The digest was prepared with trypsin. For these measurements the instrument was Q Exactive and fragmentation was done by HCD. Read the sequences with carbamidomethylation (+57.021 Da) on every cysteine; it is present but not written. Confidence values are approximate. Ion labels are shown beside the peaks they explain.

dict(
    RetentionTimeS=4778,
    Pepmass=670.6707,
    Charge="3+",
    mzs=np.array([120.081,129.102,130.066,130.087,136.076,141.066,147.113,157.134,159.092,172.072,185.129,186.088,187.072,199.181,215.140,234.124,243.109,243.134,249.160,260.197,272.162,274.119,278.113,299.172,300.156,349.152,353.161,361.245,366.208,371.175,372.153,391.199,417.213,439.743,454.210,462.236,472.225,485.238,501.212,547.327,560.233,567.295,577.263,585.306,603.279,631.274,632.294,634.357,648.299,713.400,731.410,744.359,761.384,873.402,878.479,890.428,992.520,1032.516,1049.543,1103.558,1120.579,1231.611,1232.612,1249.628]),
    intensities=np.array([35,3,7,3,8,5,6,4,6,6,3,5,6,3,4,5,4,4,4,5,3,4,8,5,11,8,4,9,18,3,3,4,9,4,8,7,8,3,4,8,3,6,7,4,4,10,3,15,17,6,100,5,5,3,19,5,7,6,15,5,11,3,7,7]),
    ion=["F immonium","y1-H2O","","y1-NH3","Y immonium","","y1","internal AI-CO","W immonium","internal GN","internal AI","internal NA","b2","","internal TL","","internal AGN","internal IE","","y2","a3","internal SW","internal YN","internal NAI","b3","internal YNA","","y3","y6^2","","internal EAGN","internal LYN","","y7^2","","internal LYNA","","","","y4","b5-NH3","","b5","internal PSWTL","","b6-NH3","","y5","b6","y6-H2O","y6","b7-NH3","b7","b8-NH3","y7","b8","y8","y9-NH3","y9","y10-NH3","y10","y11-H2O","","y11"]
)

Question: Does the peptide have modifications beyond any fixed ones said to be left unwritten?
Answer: No, none.

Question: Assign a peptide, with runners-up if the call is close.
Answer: ADLYNAIEAGNFPSWTLK
Assignment confidence: 0.99